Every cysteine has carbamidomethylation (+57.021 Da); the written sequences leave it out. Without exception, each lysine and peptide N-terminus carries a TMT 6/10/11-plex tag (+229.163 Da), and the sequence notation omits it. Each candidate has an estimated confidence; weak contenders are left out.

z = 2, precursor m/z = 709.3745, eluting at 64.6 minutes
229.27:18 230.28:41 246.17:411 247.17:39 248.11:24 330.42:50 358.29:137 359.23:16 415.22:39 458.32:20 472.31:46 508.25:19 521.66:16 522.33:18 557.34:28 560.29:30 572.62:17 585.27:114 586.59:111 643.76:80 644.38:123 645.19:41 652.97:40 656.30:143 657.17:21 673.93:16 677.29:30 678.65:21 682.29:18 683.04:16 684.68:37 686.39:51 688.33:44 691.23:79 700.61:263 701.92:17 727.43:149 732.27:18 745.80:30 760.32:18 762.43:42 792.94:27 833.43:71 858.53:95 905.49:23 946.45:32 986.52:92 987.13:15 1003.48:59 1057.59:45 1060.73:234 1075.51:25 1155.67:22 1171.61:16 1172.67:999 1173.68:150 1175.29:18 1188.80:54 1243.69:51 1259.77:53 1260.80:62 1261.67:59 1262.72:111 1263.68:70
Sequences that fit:
* QGGLAAMQAN(deam)AR, probability 99%
Elemental formula: C55[13C]4H101N18[15N]O19S
Mass error: -0.1 ppm
Backbone bonds with an ion: 11 of 11
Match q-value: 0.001
Protein match: Phosphoserine aminotransferase (PAPYR_1542, A0ABQ8URU9)
Position in protein: 265-276
Taxon: Paratrimastix pyriformis
Neutral mass: 1416.734 Da
Fragment ions:
ion	m/z
y2	246.17
b1	358.29
b1 iso1	359.23
b3	472.31
a4	557.34
y5	560.29
b4	585.27
b5	656.30
b5 iso1	657.17
y6	691.23
precursor-H2O(2+)	700.61
b6	727.43
y7	762.43
y8	833.43
b7	858.53
y9	946.45
b8	986.52
y10	1003.48
b9	1057.59
y11	1060.73
b10-NH3	1155.67
b10	1172.67
b10 iso1	1173.68
b11	1243.69

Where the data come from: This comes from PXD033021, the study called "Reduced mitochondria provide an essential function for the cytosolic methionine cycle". Species: Paratrimastix pyriformis. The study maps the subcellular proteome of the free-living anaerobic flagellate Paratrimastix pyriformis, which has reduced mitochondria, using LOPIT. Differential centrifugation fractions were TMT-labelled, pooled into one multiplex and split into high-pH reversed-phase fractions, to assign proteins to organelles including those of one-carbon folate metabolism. Conditions of this sample: material: cells; tmt channels: differential centrifugation subcellular fractions (LOPIT). Proteins were proteolysed with trypsin. Which instrument and fragmentation? Orbitrap Fusion and CID. Low-resolution MS/MS; allow 0.5 m/z on fragment masses.